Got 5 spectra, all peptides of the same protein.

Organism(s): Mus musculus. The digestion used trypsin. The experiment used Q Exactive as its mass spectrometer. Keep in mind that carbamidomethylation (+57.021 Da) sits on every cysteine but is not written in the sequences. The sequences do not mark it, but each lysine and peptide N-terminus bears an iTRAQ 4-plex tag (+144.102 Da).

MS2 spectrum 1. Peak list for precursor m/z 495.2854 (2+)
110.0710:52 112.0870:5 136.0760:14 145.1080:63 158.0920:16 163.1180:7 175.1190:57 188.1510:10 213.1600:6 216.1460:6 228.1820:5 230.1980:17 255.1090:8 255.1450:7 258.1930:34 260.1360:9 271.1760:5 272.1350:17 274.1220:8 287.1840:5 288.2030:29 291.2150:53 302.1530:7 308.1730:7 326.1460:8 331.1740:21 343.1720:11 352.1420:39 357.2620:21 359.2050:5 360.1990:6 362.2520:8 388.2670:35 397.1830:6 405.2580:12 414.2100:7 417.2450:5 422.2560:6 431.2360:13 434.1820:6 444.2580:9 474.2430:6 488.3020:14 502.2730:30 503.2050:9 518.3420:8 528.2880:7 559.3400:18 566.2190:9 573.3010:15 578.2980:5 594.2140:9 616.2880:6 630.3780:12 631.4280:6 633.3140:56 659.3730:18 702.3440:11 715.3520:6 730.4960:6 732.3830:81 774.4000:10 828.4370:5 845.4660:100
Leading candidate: LVMAAANR
Probability: 99%
Peaks accounted for: y7 732.3830, intact tag 145.1080, y1 175.1190, y6 633.3140, b1 258.1930, y5 502.2730, b2 357.2620, b4 559.3400, y2-17 272.1350, a1 230.1980, y1-17 158.0920, b3 488.3020, y4 431.2360, b5 630.3780, y3-17 343.1720, int. MAA 274.1220, int. VMA 302.1530, y4-17 414.2100, y3 360.1990, y6-17 616.2880, y7-17 715.3520, imm. R-17 112.0870

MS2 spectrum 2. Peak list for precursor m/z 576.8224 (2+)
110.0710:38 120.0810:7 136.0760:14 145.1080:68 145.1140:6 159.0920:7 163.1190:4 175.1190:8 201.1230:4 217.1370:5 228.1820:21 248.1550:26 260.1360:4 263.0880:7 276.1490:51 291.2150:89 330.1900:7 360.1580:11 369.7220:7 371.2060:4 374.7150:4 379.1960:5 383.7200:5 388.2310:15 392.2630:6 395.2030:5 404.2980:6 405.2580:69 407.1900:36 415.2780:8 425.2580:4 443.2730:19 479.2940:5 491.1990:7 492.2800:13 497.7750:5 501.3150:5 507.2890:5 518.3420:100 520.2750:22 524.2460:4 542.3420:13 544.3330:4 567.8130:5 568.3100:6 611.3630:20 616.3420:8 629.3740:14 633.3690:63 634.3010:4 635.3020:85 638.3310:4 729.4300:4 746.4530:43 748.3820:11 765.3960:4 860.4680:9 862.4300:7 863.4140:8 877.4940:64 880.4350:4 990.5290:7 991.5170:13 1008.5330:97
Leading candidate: MMLDLNK
Probability: 99%
Peaks accounted for: y3 518.3420, y1 291.2150, b4 635.3020, y2 405.2580, intact tag 145.1080, y6 877.4940, y4 633.3690, b1 276.1490, y5 746.4530, b2 407.1900, a1 248.1550, b3 520.2750, y2-17 388.2310, a3 492.2800, int. MLD 360.1580, b5 748.3820, y6-17 860.4680, y4-17 616.3420, b6 862.4300, precursor-17(2+) 568.3100, a2 379.1960, y3-17 501.3150, precursor-18(2+) 567.8130, y5-17 729.4300

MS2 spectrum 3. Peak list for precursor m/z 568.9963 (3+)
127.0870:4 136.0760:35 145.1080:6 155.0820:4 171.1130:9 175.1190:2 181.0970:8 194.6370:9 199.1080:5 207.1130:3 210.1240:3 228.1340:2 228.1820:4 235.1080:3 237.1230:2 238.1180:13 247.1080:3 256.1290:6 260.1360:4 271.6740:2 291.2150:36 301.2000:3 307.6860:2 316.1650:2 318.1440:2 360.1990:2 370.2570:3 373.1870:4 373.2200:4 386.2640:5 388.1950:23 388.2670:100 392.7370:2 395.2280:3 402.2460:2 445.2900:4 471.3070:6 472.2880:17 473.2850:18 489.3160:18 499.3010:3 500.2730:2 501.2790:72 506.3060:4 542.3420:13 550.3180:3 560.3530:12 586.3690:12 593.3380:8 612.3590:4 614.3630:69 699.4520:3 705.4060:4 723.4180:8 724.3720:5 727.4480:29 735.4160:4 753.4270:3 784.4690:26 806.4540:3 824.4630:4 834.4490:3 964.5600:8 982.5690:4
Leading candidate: DQLLLGPTYATPK
Probability: 99%
Peaks accounted for: y2 388.2670, b3 501.2790, b4 614.3630, y1 291.2150, imm. Y 136.0760, b5 727.4480, b6 784.4690, b2 388.1950, a3 473.2850, y3 489.3160, y3-17 472.2880, y4-18 542.3420, int. GPT-18 238.1180, y4 560.3530, a4 586.3690, int. LG 171.1130, y2(2+) 194.6370, b8-18 964.5600, y5 723.4180, int. PT-18 181.0970, y3-18 471.3070, intact tag 145.1080, int. GPT 256.1290, int. PT 199.1080, int. GP 155.0820, b1 260.1360, b8 982.5690, y5-18 705.4060, y6 824.4630, int. GP-28 127.0870, y6-18 806.4540, int. YA-28 207.1130, int. YA 235.1080, a5 699.4520, y2-18 370.2570, y4-18(2+) 271.6740, a2 360.1990

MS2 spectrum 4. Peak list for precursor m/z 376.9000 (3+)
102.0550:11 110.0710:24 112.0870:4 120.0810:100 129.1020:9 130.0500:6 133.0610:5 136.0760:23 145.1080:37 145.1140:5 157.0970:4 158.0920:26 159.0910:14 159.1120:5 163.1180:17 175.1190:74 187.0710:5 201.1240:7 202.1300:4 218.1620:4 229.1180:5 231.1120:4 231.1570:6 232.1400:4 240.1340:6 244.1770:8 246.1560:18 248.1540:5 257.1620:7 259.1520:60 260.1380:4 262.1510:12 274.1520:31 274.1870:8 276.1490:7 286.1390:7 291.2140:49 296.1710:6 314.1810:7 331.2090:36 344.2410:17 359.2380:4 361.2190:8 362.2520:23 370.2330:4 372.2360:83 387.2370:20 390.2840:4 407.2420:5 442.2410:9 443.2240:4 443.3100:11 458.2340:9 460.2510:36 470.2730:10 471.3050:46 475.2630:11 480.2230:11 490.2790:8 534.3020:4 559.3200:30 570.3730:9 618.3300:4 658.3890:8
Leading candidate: NIVVVEGVR
Probability: 99%
Peaks accounted for: b2 372.2360, y1 175.1190, b1 259.1520, b3 471.3050, intact tag 145.1080, y3 331.2090, y4 460.2510, y5 559.3200, y1-17 158.0920, a2 344.2410, a3 443.3100, imm. E 102.0550, y4-18 442.2410, int. GV-28 129.1020, b4 570.3730, y6 658.3890, y2 274.1870, int. VEG 286.1390, y3-17 314.1810, y2-17 257.1620, int. VE-28 201.1240, a1 231.1570, int. VE 229.1180, int. EG 187.0710, int. GV 157.0970, y4-17 443.2240, imm. R-17 112.0870

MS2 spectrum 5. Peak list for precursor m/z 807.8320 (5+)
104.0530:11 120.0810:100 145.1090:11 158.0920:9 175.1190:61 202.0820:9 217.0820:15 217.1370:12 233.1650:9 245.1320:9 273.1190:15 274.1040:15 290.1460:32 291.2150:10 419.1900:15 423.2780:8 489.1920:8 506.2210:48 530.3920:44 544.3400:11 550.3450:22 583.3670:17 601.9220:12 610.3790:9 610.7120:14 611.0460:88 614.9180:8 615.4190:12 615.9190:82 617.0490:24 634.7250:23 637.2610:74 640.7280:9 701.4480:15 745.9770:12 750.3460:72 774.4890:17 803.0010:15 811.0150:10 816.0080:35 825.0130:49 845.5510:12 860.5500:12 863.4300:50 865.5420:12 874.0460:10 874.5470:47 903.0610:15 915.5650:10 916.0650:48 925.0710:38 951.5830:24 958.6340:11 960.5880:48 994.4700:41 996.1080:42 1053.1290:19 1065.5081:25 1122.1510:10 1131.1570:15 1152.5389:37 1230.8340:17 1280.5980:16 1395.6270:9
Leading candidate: LKPAFIKPYGTVTAANSSFLTDGASAMLIMSEDR
Probability: 99%
Peaks accounted for: imm. F 120.0810, b7(2+) 615.9190, y5 637.2610, y6 750.3460, y1 175.1190, y7 863.4300, b11(2+) 825.0130, b13-18(2+) 916.0650, y4 506.2210, b14(2+) 960.5880, b12(2+) 874.5470, b2 530.3920, b15(2+) 996.1080, y8 994.4700, b13(2+) 925.0710, y10 1152.5389, b11-18(2+) 816.0080, y2 290.1460, y9 1065.5081, b14-18(2+) 951.5830, b13(3+) 617.0490, b11(3+) 550.3450, b16(2+) 1053.1290, b10(2+) 774.4890, b12(3+) 583.3670, b7 1230.8340, y12 1280.5980, int. PAFIK 701.4480, int. TDG 274.1040, y3 419.1900, y2-17 273.1190, b18-18(2+) 1131.1570, int. TD 217.0820, int. ML-28 217.1370, b12-18(2+) 865.5420, b5 845.5510, b9(2+) 745.9770, intact tag 145.1090, b6 958.6340, imm. M 104.0530, b14(3+) 640.7280, y1-17 158.0920, y13 1395.6270, int. NS 202.0820, int. ML 245.1320, b5(2+) 423.2780, y4-17 489.1920

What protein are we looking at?
Trifunctional enzyme subunit beta, mitochondrial (Hadhb, Q99JY0).

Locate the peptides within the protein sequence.
NIVVVEGVR (54-62), MMLDLNK (183-189), LKPAFIKPYGTVTAANSSFLTDGASAMLIMSEDR (293-326), DQLLLGPTYATPK (350-362), LVMAAANR (438-445).

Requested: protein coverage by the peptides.
The protein has 475 residues and they cover 71 of them (15%).